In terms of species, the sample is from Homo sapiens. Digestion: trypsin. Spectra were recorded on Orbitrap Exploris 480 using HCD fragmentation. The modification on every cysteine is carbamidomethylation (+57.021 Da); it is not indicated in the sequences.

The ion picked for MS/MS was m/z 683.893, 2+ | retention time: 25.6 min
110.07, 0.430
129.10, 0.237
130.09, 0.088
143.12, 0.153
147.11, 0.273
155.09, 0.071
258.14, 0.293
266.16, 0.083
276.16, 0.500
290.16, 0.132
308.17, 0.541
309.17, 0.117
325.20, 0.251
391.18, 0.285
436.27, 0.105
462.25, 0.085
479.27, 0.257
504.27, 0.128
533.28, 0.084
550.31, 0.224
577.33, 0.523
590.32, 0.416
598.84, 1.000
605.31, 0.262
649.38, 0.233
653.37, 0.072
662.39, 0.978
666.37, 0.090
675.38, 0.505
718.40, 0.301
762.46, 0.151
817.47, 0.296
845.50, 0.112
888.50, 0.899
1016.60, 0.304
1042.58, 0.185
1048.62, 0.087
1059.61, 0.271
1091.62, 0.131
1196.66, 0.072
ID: AVHK[Carbamyl]AVLTIDEK, 90%
Modified residues: carbamylation on K4 | Backbone bonds with an ion: 10 of 11 | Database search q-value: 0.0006 | Protein match: Alpha-1-antitrypsin (SERPINA1, P01009) | Position in protein: 356-367 | Protein's organism: Homo sapiens | Order taken from the database: A1-V2
Peak labels: 110.07: H immonium; 129.10: y1-H2O; 130.09: y1-NH3; 143.12: a2; 147.11: y1; 258.14: y2-H2O; 276.16: y2; 290.16: b3-H2O; 308.17: b3; 309.17: int. HK[Carbamyl]; 391.18: y3; 462.25: b4-NH3; 479.27: b4; 504.27: y4; 533.28: b5-NH3; 550.31: b5; 590.32: y10-NH3^2; 598.84: y10^2; 605.31: y5; 649.38: b6; 675.38: precursor-NH3^2; 718.40: y6; 762.46: b7; 817.47: y7; 845.50: b8-H2O; 888.50: y8; 1042.58: y9-NH3; 1059.61: y9; 1091.62: b10; 1196.66: y10